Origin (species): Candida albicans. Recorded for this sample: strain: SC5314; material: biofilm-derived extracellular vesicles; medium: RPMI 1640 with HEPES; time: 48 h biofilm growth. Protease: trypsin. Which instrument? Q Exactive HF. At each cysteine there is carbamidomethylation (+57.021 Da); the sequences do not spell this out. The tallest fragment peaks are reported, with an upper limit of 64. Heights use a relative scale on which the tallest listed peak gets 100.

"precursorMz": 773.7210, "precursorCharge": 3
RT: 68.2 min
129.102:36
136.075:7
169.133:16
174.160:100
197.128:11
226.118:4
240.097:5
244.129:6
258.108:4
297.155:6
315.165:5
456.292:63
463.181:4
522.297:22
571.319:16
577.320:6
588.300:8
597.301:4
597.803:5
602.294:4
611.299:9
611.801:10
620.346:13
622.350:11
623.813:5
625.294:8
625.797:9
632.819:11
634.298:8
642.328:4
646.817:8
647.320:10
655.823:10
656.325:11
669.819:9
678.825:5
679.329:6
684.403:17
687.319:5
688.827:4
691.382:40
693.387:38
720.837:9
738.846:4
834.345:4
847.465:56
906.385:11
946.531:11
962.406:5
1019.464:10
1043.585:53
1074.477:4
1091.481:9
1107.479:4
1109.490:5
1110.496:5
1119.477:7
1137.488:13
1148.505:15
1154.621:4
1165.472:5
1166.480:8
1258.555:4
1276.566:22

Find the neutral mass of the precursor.
That works out to 2318.141 Da: (m/z − 1.00728) × 3.

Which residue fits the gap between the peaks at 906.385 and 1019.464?
Observed 113.079, residue mass 113.084, matched to leucine or isoleucine (L/I).

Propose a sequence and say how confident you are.
DKAPYSDELEQPVYLDPLAR [confident, 99%]

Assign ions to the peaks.
136.08 -> Imm-Y; 169.13 -> int(PV-28); 197.13 -> int(PV); 226.12 -> b2-18; 240.10 -> int(EQ-18); 244.13 -> b2; 258.11 -> int(EQ); 297.16 -> b3-18; 315.17 -> b3; 456.29 -> y4; 463.18 -> int(PYSD); 522.30 -> y9(2+); 571.32 -> y5; 577.32 -> y10-18(2+); 588.30 -> int(PVYLD); 642.33 -> y11-17(2+); 684.40 -> y6; 687.32 -> b12(2+); 847.47 -> y7; 906.39 -> b8; 946.53 -> y8; 1019.46 -> b9; 1043.59 -> y9; 1148.51 -> b10; 1154.62 -> y10-17; 1258.56 -> b11-18; 1276.57 -> b11

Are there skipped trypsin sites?
1: after K2.

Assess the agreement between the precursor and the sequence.
The expected m/z is 773.7216, making the error -0.8 ppm.

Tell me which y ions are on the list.
y4, y5, y6, y7, y8 and y9.